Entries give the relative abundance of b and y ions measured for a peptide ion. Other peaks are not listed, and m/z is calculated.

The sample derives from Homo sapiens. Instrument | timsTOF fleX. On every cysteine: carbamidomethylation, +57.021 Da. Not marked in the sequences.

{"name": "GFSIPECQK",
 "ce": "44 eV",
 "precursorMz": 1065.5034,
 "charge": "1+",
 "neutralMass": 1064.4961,
 "peak_list": {"435.202": [452, "y3"], "661.297": [999, "y5"], "774.381": [452, "y6"], "861.413": [794, "y7"], "919.398": [835, "b8"]}}

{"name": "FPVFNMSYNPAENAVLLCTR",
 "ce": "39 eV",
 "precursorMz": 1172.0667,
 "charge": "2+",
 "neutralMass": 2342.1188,
 "peak_list": {"436.197": [669, "y3"], "605.308": [999, "b5"], "832.471": [90, "y7"], "946.514": [280, "y8"], "986.444": [180, "b8"], "1520.753": [539, "y13"]}}

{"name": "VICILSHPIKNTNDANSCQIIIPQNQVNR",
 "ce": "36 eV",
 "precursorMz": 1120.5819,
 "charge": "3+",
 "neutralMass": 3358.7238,
 "peak_list": {"630.332": [882, "y5"], "855.443": [982, "y7"], "968.527": [649, "y8"], "1140.067": [999, "b20++"], "1196.609": [150, "b21++"], "1253.151": [816, "b22++"]}}

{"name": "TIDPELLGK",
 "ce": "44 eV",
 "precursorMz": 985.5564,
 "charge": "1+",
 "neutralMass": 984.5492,
 "peak_list": {"317.218": [478, "y3"], "556.261": [796, "b5"], "656.398": [724, "y6"], "669.345": [999, "b6"], "771.425": [130, "y7"], "782.429": [695, "b7"], "839.451": [666, "b8"]}}